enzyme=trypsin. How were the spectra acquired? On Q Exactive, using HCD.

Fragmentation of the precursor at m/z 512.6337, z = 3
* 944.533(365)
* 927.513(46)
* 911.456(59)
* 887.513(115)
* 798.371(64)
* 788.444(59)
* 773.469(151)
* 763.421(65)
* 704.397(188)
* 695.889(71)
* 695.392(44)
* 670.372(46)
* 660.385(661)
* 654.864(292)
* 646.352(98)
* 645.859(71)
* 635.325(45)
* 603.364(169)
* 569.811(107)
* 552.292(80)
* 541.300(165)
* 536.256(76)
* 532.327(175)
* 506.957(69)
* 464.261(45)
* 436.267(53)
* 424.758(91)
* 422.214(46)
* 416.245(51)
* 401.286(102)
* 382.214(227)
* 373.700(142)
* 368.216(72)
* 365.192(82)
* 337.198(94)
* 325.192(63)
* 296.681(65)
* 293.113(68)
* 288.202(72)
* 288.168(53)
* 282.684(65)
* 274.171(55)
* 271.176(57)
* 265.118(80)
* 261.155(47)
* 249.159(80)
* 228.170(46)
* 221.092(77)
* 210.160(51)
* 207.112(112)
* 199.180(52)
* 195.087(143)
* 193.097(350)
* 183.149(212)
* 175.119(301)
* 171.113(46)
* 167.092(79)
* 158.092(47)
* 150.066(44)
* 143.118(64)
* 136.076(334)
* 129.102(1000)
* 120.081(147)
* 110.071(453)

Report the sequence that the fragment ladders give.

The precursor, m/z 512.6337 with charge state 3+, has neutral mass 1534.879 Da.

In the y series, reading runs from the C-terminus and begins at water plus a proton (19.018):
y1 175.119: +156.101 = R
y2 288.202: +113.083 = L/I
y3 401.286: +113.084 = L/I
y4 532.327: +131.041 = M
y5 603.364: +71.037 = A
y6 660.385: +57.021 = G
y7 773.469: +113.084 = L/I
y8 887.513: +114.044 = N
y9 944.533: +57.020 = G
Last y ion to whole peptide (MH+): 591.35 = a gap (residues unknown)

Take a proton (1.007) as the start and read the b series from the N-terminus:
b2 228.170: +227.163 = a mass that would fit K + V
b ion 763.421: +535.251 = a gap (residues unknown)

Between the cleavages of b 228.170 and y 944.533, by the precursor mass: 364.19 = a gap (residues unknown)

That gives [227.163 Da][364.19 Da]GNLGAMLLR; these steps do not settle the rest. Each L may be isoleucine.

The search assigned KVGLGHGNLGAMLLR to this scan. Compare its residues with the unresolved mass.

227.163: KV, 227.163 by calculation
364.19: GLGH, 364.186 by calculation
The whole peptide comes to 1534.877 Da, against 1534.879 measured.

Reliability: 0.99
Fragment annotation: {"175.119": "y1", "288.202": "y2", "401.286": "y3", "532.327": "y4", "603.364": "y5", "660.385": "y6", "773.469": "y7", "887.513": "y8", "944.533": "y9", "541.300": "y10++", "569.811": "y11++", "654.864": "y13++", "704.397": "y14++", "228.170": "b2", "296.681": "b6++", "325.192": "b7++", "763.421": "b8", "382.214": "b8++", "158.092": "y1-NH3", "271.176": "y2-NH3", "927.513": "y9-NH3", "464.261": "y9-NH3++", "646.352": "y13-NH3++", "695.889": "y14-NH3++", "210.160": "b2-H2O", "288.168": "b6-NH3++", "373.700": "b8-NH3++", "506.957": "precursor-NH3+++", "143.118": "int GL-CO", "167.092": "int GH-CO", "171.113": "int GL", "195.087": "int GH", "365.192": "int GLGH", "422.214": "int HGNL", "110.071": "Imm-H"}